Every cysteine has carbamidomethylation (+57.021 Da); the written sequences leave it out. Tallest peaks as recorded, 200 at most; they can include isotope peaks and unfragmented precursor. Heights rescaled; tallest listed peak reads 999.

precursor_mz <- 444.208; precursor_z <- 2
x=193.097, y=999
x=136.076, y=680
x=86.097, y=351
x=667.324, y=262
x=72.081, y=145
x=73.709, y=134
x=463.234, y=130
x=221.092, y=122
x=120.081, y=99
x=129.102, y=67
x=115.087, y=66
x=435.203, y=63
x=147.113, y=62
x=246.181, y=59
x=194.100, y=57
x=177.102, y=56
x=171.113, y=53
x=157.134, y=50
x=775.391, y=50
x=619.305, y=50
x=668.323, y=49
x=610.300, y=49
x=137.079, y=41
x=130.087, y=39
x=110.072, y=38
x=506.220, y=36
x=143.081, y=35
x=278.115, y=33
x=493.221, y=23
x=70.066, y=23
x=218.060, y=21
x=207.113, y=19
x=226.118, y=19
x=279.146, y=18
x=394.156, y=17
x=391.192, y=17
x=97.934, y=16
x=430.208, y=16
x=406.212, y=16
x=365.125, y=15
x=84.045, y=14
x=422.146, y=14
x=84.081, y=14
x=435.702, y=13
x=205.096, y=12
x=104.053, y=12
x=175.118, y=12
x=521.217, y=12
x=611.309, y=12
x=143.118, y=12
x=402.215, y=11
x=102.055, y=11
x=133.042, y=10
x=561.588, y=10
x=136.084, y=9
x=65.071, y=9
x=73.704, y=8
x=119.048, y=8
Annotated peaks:
immonium V: 72.08
immonium K-NH3: 84.08
immonium F: 120.08
y1-H2O: 129.10
y1-NH3: 130.09
immonium C(cam): 133.04
immonium Y: 136.08
immonium Y isotope: 137.08
y1: 147.11
GF-CO internal: 177.10
a2: 193.10
a2 isotope: 194.10
GF internal: 205.10
GC internal: 218.06
b2: 221.09
y2: 246.18
b3: 278.12
FGC internal: 365.13
y3: 406.21
parent-H2O^2+: 435.20
parent-H2O^2+ isotope: 435.70
y4: 463.23
y5: 610.30
y6: 667.32
y6 isotope: 668.32
Candidate: GYGFGCVK [very high]
Modified residues: only the fixed ones
Theoretical neutral mass: 886.4007 Da
Matched intensity: 72%
Bonds covered: 6 of 7
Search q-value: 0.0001
Protein: Voltage-dependent anion-selective channel protein 2 (NEMVEDRAFT_v1g194326, A7SWS9)
Residues: 22-29
Precursor neutral mass: 886.401 Da
Order not fixed by the main ion series: G1-Y2
Likely interfering peptide: IGVLDESR/2 at m/z 444.74, with b2 171.11, y1 175.12, y3 391.19, y4 506.22, y5 619.31, y7 775.39

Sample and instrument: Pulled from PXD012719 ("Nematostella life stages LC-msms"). Sample origin: Nematostella vectensis. The protease here was trypsin. Instrument = Q Exactive; fragmentation = HCD.